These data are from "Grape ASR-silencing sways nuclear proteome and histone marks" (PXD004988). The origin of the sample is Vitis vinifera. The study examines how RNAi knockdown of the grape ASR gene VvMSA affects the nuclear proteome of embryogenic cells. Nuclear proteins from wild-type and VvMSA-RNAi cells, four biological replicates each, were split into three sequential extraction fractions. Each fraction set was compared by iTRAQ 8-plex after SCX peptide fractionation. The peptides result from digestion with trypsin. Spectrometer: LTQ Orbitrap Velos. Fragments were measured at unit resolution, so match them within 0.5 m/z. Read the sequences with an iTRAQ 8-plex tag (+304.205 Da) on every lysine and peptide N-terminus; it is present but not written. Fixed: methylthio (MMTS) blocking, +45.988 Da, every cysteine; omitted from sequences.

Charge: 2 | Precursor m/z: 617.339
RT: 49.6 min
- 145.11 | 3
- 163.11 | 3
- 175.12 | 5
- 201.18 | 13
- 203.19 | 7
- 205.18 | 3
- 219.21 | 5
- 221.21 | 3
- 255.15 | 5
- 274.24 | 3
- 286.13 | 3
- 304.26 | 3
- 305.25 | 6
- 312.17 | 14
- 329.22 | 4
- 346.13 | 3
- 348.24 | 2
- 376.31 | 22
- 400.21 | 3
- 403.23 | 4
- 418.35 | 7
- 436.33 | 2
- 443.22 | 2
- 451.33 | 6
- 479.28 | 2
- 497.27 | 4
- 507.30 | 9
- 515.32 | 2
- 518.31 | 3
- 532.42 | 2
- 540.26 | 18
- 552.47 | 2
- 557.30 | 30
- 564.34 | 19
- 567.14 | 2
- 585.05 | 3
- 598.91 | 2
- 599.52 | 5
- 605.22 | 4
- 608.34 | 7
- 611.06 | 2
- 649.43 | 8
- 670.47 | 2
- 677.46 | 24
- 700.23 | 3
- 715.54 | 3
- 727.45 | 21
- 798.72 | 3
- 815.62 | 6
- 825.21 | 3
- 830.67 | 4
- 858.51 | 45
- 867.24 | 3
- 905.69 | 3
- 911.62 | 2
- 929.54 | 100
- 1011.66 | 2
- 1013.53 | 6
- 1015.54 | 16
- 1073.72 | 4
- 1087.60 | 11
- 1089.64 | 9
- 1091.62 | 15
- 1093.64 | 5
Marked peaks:
175.12,y_1 +R
329.22,y_3 +GP
557.30,y_5 +PM
670.47,y_6 +I
727.45,y_7 +G
858.51,y_8 +M
376.31,b_1 +A
507.30,b_2 +M
564.34,b_3 +G
677.46,b_4 +I
255.15,y_2-NH3
312.17,y_3-NH3
443.22,y_4-NH3
540.26,y_5-NH3
348.24,a_1
479.28,a_2
649.43,a_4
608.34,p-H2O++
Best hit: AMGIPMGPR
How sure: 99%
Modifications: only the fixed ones | Chemical formula: C46[13C]7H92N15[15N]O13S2 | Theoretical neutral mass: 1232.6676 Da | Intensity explained: 44% | Bond coverage: 6 of 8 | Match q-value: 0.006 | Species: Vitis vinifera | Measured neutral mass: 1232.663 Da | Order taken from the database: P5-M6, G7-P8